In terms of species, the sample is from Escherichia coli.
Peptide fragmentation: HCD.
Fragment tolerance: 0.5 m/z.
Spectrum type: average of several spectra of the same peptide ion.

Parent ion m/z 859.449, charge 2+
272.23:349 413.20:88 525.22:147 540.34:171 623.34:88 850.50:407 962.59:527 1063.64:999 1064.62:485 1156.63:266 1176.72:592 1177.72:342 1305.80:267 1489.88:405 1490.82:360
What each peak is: 272.23 y2 +PR | 962.59 y8 | 1063.64 y9 +T | 1176.72 y10 +L | 1305.80 y11 +E | 1489.88 y13 +PS | 413.20 b4 | 525.22 b5-NH3 | 850.50 precursor-H2O²⁺ | 1064.62 y9+i | 1177.72 y10+i | 1490.82 y13+i
Hits:
1) NNPSELTIFYPAVPR (confidence 90%)
Chemical formula: C79H120N20O23
Theoretical neutral mass: 1716.8835 Da
Explained intensity: 90%
Organism: Escherichia coli
Residues whose order the peaks leave open: P3-S4, I8-V13, P14-R15